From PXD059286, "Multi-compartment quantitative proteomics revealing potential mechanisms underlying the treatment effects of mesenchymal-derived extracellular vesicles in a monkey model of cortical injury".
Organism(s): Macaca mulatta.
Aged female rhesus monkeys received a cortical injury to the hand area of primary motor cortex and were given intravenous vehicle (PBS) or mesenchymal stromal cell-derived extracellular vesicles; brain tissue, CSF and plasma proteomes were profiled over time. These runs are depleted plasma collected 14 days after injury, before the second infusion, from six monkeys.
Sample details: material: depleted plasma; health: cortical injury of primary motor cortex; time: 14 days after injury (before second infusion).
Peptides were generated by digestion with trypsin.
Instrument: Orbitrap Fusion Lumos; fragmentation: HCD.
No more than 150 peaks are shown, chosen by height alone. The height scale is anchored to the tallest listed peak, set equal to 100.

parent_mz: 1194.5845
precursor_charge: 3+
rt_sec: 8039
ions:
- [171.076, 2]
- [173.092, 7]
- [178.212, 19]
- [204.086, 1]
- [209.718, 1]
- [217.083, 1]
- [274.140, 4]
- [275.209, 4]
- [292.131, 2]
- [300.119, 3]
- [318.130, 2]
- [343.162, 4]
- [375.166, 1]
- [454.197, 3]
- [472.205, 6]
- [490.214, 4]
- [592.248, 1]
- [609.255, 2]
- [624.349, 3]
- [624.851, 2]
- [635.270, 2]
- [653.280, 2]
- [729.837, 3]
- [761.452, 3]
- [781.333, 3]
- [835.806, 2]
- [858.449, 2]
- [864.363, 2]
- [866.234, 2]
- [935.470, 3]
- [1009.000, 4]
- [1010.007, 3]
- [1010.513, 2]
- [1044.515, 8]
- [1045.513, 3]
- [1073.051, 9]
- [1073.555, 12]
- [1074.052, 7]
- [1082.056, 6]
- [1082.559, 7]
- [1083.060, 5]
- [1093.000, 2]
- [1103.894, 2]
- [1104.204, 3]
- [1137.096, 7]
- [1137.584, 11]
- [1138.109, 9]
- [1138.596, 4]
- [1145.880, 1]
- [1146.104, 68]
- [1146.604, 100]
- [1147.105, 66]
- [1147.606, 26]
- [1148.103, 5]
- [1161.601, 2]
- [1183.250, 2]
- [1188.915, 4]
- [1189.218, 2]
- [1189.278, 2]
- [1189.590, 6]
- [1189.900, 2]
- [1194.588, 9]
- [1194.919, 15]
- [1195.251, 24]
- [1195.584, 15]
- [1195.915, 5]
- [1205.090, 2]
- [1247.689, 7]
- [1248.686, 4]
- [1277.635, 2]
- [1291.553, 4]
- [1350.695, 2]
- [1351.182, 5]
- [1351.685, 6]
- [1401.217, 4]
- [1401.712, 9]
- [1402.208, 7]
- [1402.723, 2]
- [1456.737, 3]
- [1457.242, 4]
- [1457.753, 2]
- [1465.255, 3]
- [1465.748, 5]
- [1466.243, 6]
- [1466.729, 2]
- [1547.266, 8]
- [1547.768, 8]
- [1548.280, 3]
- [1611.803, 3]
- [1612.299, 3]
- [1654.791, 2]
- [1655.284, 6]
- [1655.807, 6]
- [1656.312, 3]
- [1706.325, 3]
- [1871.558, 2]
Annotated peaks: 275.209 y2+ +KK | 761.452 y6+ | 1247.689 y10+ | 624.349 y10++ | 1146.104 y20++ | 1350.695 y23++ +FFD | 1401.217 y24++ +T | 1465.255 y25++ +Q | 1654.791 y28++ +SEY | 173.092 b2+ +TA | 274.140 b3+ +T | 490.214 b5+ +SE | 653.280 b6+ +Y | 781.333 b7+ +Q | 1291.553 b11+ | 858.449 y15-NH3++ | 1137.096 y20-H2O++ | 1137.584 y20-NH3++ | 1456.737 y25-NH3++ | 343.162 b4-H2O+ | 472.205 b5-H2O+ | 635.270 b6-H2O+ | 864.363 b8-H2O+ | 1188.915 parent-NH3+++ | 1194.588 parent+++ | 217.083 SE internal | 292.131 YQ internal | 300.119 TSE-H2O internal | 318.130 TSE internal | 624.851 y10++ isotope | 1146.604 y20++ isotope | 1147.105 y20++ 2nd isotope | 1147.606 y20++ 3rd isotope | 1194.919 parent+++ isotope | 1195.251 parent+++ 2nd isotope | 1195.584 parent+++ 3rd isotope | 1248.686 y10+ isotope | 1401.712 y24++ isotope | 1402.208 y24++ 2nd isotope | 1457.242 y25-NH3++ isotope | 1457.753 y25-NH3++ 2nd isotope | 1465.748 y25++ isotope | 1466.243 y25++ 2nd isotope | 1655.284 y28++ isotope
Top candidate: TATSEYQTFFDPRTFGLGEADC[Carbamidomethyl]GLRPLFEKK (90%)
Formula: C161H241N41O50S
Bond coverage: 10 of 30
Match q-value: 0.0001
Order taken from the database: T1-A2, S4-E5, F9-D11, P12-D21, C22-R25, P26-E29